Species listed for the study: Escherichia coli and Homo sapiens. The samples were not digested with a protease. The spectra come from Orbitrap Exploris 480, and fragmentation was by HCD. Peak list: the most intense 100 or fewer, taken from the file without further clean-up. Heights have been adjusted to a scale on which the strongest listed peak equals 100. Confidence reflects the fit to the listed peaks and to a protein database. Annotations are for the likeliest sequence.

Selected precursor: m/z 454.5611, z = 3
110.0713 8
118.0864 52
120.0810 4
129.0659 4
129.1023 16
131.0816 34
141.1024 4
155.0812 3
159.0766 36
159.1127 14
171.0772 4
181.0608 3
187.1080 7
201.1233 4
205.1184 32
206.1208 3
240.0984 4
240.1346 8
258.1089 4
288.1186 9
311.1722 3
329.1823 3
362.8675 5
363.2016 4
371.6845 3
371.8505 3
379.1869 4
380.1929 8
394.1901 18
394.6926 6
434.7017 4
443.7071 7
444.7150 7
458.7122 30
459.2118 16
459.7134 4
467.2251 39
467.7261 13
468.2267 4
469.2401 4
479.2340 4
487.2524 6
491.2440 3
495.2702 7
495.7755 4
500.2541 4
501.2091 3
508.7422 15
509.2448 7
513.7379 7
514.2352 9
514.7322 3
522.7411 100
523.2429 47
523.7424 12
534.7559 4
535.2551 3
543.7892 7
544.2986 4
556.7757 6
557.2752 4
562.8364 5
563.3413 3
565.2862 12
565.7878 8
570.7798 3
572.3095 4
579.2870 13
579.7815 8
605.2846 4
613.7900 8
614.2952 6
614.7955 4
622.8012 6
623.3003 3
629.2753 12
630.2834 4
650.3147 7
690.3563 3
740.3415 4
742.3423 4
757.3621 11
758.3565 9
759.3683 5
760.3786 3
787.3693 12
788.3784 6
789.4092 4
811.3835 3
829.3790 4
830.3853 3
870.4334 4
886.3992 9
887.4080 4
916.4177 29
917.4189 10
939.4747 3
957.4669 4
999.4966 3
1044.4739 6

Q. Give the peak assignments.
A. 118.0864 y1 +V, 205.1184 y2 +S, 159.0766 b2 +SA, 288.1186 b3 +E, 487.2524 b5 +KA, 650.3147 b6 +Y, 787.3693 b7 +H, 394.1901 b7^2, 916.4177 b8 +E, 458.7122 b8^2, 1044.4739 b9 +Q, 522.7411 b9^2, 579.2870 b10^2 +L, 622.8012 b11^2 +S, 187.1080 y2-H2O, 469.2401 b5-H2O, 513.7379 b9-H2O^2, 613.7900 b11-H2O^2, 131.0816 a2, 201.1233 int. LS, 240.0984 int. EQ-H2O, 258.1089 int. EQ, 311.1722 int. AEK-H2O, 329.1823 int. AEK, 363.2016 int. KAY, 501.2091 int. AYHE, 110.0713 imm H, 206.1208 y2+i, 394.6926 b7^2+i, 459.2118 b8^2+i, 459.7134 b8^2+2i, 514.2352 b9-H2O^2+i, 514.7322 b9-H2O^2+2i, 523.2429 b9^2+i, 523.7424 b9^2+2i, 614.2952 b11-H2O^2+i, 614.7955 b11-H2O^2+2i, 623.3003 b11^2+i, 788.3784 b7+i, 917.4189 b8+i

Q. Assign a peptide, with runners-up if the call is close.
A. SAEKAYHEQLSV, confident

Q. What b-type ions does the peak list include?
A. b2, b3, b5, b6, b7, b8, b9, b10 and b11.

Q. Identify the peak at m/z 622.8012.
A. Ion: b11^2. m/z: 622.8012. Corresponds to the first 11 residues (SAEKAYHEQLS), charge 2+.

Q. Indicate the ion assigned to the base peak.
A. m/z 522.7411 represents b9^2, namely the first 9 residues (SAEKAYHEQ), charge 2+.